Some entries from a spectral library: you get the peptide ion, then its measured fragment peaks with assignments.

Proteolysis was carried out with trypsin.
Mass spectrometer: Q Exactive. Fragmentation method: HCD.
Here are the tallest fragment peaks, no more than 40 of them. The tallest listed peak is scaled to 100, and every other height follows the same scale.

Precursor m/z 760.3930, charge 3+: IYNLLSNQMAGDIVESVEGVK
175.119 10
185.165 10
200.139 14 int. NL-CO
201.123 22 int. LS
202.082 12 int. SN
228.134 15 int. NL
229.118 22 int. DI
243.108 14 int. NQ
244.092 20 int. AGD
249.159 38 a2+
277.154 29 b2+
278.113 23 int. YN
286.139 17 int. GDI
298.139 14 int. VES-H2O
303.202 39 y3+
316.150 10 int. VES
330.141 17 int. SNQ
341.218 17 int. NLL
344.127 16
391.197 77 b3+
432.245 30 y4+
459.260 12
476.286 16 a4+
504.281 39 b4+
531.314 17 y5+
572.344 9
600.337 10 b5-NH3+
617.365 17 b5+
618.343 49 y6+
729.378 11 y7-H2O+
747.388 78 y7+
846.456 100 y8+
893.464 9
929.473 13 b8-NH3+
946.500 26 b8+
959.540 18 y9+
1074.568 12 y10+
1131.588 48 y11+
1152.580 14
1202.626 35 y12+
Certainty: 99%

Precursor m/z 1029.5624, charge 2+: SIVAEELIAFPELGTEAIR
171.113 5 int. VA
173.128 8 a2+
175.119 9 y1+
201.087 9 int. AE
201.123 15 b2+
259.092 7 int. EE
300.155 6 int. VAE
300.192 12 b3+
330.130 12 int. AEE
353.218 6 b4-H2O+
359.240 7 y3+
371.229 8 b4+
372.177 6 int. EEL
429.199 9 int. VAEE
443.214 9 int. AEEL
482.261 11 b5-H2O+
498.220 5
500.270 6 b5+
512.239 4
542.282 8
611.304 22 b6-H2O+
625.320 6
629.313 17 b6+
646.353 9 y6+
724.387 15 b7-H2O+
742.399 11 b7+
759.435 11 y7+
795.425 5
813.436 5
837.473 5 b8-H2O+
985.532 100 y9+
1132.601 76 y10+
1203.638 90 y11+
1316.721 36 y12+
1429.809 16 y13+
1486.718 5
1558.848 10 y14+
1600.812 4
1687.893 6 y15+
1758.925 4 y16+
Certainty: 99%

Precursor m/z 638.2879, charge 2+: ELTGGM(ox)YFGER
102.055 12 a1+
129.066 6
141.066 7
147.113 7
159.076 16
175.119 24 y1+
185.165 84
197.128 28
213.159 95
215.139 100 a2+
216.097 9 int. TGG
225.123 16 b2-H2O+
243.134 18 b2+
262.085 6 int. GGM(ox)
308.160 8
312.228 18
326.171 12 b3-H2O+
337.187 8
361.182 36 y3+
365.182 8
422.203 9
434.700 6
440.214 14 b5-H2O+
485.224 9 y9-CH4SO++
508.251 31 y4+
517.224 6 y9++
578.314 9
671.313 42 y5+
738.344 16
754.349 9 y6-CH4SO+
811.372 19 y7-CH4SO+
818.347 6 y6+
852.387 45
868.393 38 y8-CH4SO+
875.370 14 y7+
932.392 24 y8+
965.471 36
969.442 41 y9-CH4SO+
1033.439 22 y9+
1064.540 31
Certainty: 99%

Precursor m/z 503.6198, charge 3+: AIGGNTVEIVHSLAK
110.071 7 immonium H
115.050 6 int. GG
123.117 2
129.102 7 y1-H2O+
130.086 5 y1-NH3+
147.113 8 y1+
157.133 100 a2+
171.076 3
172.071 3 int. GN
173.128 6
185.128 16 b2+
198.087 3 int. NT-H2O
201.123 5 y2-NH3+
216.098 4 int. NT
216.123 20
218.150 6 y2+
229.093 6 int. GGN
273.119 2 int. GNT
284.135 2
285.119 6
312.130 13
330.140 11 int. GGNT
331.233 2 y3+
340.162 2
366.176 5
383.204 2
384.186 6
409.218 3 int. HSLA
411.198 5
418.265 8 y4+
479.260 3 int. EIVH
555.324 11 y5+
566.293 3
654.396 9 y6+
661.367 2
662.863 5 y13++
767.476 9 y7+
878.508 4 y8-H2O+
896.519 22 y8+
995.587 8 y9+
Certainty: 99%